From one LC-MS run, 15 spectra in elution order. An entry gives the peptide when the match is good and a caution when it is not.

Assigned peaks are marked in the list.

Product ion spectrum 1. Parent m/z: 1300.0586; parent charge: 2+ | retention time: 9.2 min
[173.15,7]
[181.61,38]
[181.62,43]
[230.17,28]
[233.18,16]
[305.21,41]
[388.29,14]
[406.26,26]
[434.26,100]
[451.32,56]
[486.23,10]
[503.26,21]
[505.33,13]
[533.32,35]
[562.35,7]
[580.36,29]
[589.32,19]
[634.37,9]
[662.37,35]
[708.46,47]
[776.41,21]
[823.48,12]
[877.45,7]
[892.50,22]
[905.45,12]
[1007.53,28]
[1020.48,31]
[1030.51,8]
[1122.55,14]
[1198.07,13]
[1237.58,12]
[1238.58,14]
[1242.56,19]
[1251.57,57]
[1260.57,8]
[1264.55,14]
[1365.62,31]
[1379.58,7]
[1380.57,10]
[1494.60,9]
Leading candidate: no confident match
Measured neutral mass: 2598.103 Da

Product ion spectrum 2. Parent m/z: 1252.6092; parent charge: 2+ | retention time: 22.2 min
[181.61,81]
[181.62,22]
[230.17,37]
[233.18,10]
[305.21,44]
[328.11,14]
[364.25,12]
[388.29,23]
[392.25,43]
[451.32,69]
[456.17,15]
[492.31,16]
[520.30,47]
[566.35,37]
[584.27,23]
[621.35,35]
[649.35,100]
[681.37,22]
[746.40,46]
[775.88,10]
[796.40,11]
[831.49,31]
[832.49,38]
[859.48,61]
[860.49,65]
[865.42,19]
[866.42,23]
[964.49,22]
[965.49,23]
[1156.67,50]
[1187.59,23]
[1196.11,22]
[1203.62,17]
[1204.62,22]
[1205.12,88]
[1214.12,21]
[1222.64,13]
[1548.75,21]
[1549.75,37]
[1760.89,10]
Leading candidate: unidentified
Measured neutral mass: 2503.204 Da

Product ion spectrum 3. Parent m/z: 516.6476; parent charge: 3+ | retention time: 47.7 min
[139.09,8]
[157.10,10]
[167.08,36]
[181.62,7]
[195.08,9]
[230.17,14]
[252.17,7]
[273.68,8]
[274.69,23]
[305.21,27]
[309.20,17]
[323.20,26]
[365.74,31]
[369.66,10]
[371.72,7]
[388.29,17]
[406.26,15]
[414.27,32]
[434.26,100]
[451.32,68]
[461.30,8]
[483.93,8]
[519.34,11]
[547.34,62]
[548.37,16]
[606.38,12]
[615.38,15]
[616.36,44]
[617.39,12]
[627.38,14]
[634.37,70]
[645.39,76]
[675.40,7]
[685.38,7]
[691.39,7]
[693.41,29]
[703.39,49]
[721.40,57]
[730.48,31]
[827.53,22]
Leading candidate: unknown
Measured neutral mass: 1546.921 Da

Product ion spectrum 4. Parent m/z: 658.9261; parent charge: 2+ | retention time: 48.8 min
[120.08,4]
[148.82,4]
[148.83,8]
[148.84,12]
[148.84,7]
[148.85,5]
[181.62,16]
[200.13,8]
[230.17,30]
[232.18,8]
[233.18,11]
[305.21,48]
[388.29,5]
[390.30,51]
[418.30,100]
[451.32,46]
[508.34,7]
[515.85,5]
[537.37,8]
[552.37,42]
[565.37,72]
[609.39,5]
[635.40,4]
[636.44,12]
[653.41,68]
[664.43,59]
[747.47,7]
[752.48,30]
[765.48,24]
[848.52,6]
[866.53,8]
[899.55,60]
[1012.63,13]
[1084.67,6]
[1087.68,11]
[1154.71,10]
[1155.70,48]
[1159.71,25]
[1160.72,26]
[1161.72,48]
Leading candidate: no peptide assigned
Measured neutral mass: 1315.838 Da

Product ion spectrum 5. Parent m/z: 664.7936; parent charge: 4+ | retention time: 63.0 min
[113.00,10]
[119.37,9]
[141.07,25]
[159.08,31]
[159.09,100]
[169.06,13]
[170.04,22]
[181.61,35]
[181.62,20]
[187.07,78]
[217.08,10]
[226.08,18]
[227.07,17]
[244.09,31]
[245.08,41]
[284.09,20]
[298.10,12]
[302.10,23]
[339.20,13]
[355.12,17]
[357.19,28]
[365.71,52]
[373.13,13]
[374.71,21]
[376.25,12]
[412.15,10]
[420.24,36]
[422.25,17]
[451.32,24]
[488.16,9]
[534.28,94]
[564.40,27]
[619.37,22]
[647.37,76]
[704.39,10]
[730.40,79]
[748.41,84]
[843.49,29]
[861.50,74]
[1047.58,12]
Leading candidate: not identified
Measured neutral mass: 2655.145 Da

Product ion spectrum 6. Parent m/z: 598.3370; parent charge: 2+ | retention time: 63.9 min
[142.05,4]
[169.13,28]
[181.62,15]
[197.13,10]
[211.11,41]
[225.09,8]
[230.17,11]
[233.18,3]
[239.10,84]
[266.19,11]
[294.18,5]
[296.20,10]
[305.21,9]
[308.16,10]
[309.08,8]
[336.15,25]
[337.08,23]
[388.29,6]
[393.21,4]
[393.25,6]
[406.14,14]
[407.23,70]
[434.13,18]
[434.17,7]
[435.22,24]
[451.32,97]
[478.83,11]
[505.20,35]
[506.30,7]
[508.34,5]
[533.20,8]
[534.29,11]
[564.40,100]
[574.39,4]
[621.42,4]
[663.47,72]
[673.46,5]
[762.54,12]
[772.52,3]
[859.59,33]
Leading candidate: none found
Measured neutral mass: 1194.659 Da

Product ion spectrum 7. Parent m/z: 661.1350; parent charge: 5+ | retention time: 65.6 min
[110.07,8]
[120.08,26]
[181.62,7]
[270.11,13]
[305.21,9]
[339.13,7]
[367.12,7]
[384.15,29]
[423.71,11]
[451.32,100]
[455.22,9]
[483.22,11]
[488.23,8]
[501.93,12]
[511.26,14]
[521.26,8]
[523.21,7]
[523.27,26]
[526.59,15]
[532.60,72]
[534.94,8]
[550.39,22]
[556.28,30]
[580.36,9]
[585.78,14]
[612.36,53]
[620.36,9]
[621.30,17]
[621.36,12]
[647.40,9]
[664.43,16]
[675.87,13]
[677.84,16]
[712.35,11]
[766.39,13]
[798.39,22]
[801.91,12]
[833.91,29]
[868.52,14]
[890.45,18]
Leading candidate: no confident match
Measured neutral mass: 3300.639 Da

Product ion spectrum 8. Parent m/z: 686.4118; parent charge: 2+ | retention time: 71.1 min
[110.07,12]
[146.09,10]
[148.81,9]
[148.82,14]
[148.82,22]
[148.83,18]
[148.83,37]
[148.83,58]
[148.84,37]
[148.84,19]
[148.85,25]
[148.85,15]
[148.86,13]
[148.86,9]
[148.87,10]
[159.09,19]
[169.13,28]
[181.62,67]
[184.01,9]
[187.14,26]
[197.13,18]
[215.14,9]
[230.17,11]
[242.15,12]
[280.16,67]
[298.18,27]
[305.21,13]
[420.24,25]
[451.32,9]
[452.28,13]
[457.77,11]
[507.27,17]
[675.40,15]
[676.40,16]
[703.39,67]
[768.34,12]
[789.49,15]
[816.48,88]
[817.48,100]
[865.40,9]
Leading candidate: not identified
Measured neutral mass: 1370.809 Da

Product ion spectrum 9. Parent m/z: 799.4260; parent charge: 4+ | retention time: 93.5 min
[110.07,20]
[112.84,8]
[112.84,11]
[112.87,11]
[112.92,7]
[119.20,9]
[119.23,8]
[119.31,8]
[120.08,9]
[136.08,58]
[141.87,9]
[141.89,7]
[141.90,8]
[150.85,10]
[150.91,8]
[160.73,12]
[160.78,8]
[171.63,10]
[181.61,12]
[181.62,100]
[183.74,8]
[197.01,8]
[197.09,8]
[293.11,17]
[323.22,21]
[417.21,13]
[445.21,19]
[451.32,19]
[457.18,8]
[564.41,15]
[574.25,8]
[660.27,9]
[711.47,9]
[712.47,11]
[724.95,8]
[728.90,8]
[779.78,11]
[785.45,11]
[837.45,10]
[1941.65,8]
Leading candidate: unidentified
Measured neutral mass: 3193.675 Da

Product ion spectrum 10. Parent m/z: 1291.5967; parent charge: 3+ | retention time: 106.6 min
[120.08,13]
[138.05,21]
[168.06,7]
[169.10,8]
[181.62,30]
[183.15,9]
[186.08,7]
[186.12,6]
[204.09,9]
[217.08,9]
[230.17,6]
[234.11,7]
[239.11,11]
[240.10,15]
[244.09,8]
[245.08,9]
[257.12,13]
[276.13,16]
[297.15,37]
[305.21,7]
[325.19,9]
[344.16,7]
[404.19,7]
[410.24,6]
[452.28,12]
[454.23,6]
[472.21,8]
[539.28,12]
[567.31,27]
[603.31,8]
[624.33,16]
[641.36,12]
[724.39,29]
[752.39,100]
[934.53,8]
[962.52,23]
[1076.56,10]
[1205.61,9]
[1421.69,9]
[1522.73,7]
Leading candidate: unidentified
Measured neutral mass: 3871.768 Da

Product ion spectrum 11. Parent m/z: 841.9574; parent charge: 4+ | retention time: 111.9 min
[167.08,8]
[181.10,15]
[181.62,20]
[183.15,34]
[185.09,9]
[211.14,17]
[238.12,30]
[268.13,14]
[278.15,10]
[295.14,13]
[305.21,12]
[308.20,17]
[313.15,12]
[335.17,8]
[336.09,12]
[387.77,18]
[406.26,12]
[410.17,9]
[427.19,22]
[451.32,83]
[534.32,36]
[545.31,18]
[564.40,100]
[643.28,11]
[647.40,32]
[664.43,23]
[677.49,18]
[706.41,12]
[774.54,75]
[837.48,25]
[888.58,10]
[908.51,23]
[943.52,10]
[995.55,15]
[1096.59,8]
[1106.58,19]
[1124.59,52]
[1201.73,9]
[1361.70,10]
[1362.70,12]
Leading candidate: not identified
Measured neutral mass: 3363.800 Da

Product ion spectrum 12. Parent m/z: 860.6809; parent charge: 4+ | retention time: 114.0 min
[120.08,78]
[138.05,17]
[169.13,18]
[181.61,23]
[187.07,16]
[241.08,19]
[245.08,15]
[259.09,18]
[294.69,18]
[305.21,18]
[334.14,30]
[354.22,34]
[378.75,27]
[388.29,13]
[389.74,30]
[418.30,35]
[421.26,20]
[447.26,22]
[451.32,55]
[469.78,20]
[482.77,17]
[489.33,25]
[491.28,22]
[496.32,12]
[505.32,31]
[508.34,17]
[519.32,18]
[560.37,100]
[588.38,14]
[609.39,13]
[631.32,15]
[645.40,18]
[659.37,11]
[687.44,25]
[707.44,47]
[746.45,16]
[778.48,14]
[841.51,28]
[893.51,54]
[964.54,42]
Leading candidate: unidentified
Measured neutral mass: 3438.694 Da

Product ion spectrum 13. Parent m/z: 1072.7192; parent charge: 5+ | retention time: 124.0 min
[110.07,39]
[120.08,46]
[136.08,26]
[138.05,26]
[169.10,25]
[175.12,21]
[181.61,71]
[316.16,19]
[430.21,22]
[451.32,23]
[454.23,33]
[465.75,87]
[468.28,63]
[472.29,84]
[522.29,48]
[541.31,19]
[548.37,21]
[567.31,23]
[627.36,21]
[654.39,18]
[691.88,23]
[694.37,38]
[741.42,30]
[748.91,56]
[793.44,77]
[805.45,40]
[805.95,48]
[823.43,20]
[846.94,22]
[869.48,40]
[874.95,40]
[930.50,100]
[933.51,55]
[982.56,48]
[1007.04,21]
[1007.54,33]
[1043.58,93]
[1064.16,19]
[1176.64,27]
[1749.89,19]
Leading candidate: unassigned
Measured neutral mass: 5358.560 Da

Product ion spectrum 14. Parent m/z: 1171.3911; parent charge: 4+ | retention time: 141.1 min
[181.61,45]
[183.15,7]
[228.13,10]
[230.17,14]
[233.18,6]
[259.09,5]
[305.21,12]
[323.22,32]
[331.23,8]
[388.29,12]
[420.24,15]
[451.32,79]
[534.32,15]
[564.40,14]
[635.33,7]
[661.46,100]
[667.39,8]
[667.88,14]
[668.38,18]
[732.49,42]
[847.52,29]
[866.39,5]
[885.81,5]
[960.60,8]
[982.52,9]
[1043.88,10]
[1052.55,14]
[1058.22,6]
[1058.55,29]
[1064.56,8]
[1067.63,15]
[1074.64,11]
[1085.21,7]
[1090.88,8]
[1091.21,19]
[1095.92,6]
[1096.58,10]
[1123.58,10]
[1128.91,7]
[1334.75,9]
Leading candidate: no reliable match
Measured neutral mass: 4681.535 Da

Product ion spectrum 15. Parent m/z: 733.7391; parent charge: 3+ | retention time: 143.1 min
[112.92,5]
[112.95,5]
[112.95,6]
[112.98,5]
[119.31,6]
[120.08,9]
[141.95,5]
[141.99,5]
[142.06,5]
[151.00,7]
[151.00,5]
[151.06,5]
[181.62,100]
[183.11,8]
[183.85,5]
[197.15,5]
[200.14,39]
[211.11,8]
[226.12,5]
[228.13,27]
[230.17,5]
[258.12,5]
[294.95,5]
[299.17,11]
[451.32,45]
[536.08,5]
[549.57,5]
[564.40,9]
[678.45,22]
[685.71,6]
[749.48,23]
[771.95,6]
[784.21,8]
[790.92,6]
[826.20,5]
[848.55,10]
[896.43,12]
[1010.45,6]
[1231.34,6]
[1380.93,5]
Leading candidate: no reliable match
Measured neutral mass: 2198.195 Da

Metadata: The sample was obtained from Homo sapiens. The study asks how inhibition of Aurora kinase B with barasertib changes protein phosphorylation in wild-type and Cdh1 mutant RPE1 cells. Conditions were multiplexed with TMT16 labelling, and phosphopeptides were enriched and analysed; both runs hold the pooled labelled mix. Urea lysis, reduction/alkylation, LysC/trypsin digestion, TMT16 labelling, pooling, Fe-NTA phosphopeptide enrichment, StageTip desalting; hrMS2 on Orbitrap Eclipse (flow-through fractionated by basic reverse phase for RTS-SPS-MS3). Recorded for this sample: strain: RPE1; material: cells; tmt mix: wild type and Cdh1 mutant, barasertib and untreated. The enzyme used for digestion was trypsin. Spectra from Orbitrap Eclipse, fragmentation method HCD.